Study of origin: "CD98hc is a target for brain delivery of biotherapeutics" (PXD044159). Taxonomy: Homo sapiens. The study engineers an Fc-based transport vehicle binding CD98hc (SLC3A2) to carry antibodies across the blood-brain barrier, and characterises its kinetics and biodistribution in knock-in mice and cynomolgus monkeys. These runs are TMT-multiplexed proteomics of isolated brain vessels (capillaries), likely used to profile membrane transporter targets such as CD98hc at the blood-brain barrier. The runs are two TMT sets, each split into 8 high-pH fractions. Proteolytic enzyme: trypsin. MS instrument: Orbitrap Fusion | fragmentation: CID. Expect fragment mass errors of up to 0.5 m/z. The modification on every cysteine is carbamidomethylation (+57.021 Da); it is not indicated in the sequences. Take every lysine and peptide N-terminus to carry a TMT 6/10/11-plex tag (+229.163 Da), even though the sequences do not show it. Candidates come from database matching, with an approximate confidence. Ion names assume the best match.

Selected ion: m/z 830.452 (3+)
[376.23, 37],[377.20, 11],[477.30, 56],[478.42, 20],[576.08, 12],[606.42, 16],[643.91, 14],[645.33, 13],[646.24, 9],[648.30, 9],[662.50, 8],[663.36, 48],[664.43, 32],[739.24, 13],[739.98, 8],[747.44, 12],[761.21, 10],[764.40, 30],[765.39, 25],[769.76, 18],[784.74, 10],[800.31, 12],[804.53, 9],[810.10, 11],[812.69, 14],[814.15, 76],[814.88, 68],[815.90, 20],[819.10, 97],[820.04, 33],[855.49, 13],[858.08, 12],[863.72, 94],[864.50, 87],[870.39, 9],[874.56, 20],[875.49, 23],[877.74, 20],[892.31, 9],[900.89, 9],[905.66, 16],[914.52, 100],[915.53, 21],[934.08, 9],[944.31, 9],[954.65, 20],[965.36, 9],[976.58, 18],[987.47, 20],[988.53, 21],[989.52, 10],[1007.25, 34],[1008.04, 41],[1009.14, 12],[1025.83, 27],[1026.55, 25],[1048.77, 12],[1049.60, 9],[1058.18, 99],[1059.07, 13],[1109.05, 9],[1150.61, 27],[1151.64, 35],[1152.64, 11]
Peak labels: 376.23 y1 | 377.20 y1 M+1 | 477.30 y2 | 478.42 y2 M+1 | 606.42 y3 | 645.33 y4-H2O | 648.30 b10^2+ | 663.36 y4 | 764.40 y5 | 814.15 b13^2+ | 863.72 b14^2+ | 874.56 b6 | 1007.25 b17^2+ | 1025.83 y17^2+ | 1150.61 b8
Candidate: PLGTYILYGSSNMVTGETK [0.99]
Molecular formula: C106[13C]8H183N23[15N]2O34S
Calculated mass: 2488.3289 Da
Matched intensity: 31%
Cleavages seen: 10 of 18
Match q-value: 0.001
Protein match: Synaptic vesicle membrane protein VAT-1 homolog-like (VAT1L, Q9HCJ6)
Location: 268-286
Protein's organism: Homo sapiens